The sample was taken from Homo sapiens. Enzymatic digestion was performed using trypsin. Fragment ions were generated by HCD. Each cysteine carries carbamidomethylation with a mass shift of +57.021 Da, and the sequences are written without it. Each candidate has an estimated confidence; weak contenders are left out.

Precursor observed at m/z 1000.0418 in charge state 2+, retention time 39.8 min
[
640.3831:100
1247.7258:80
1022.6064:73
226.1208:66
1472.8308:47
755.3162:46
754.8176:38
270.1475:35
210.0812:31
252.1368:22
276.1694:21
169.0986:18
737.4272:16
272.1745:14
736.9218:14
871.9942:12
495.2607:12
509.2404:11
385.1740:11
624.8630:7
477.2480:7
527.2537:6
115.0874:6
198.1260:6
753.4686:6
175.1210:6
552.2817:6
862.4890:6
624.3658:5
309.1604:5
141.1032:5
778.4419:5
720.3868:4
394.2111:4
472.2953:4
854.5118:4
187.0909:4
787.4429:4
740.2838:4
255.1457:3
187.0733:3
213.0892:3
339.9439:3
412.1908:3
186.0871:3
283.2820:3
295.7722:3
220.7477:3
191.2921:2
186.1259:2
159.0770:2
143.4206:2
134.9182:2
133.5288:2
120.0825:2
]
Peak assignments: 175.1210 y1, 272.1745 y2, 472.2953 y4, 640.3831 y6, 753.4686 y7, 854.5118 y8, 1022.6064 y10, 1247.7258 y12, 624.3658 y12++, 1472.8308 y14, 736.9218 y14++, 787.4429 y15++, 187.0733 b2, 527.2537 b6, 255.1457 y2-NH3, 778.4419 y15-H2O++, 862.4890 y17-H2O++, 509.2404 b6-H2O, 159.0770 a2, 141.1032 int. AP-CO, 169.0986 int. AP, 198.1260 int. PQ-CO, 226.1208 int. PQ, 252.1368 int. PAT-H2O, 270.1475 int. PAT, 394.2111 int. PQPA, 495.2607 int. PATPQ, 624.8630 y12++ M+1, 737.4272 y14++ M+1
ID: N[+0.9840]AAPATPQPQPATIPASLPR - 99%
PTMs: deamidation on N1
Chemical formula: C88H143N25O28
Theoretical neutral mass: 1998.0534 Da
Precursor error: +7.8 ppm
From protein: Docking protein 2 (DOK2, O60496)
Organism: Homo sapiens
Precursor neutral mass: 1998.069 Da
Residues whose order the peaks leave open: N1-A2, A3-A5, P7-Q8, P9-Q10, P11-A12, P15-A16, S17-L18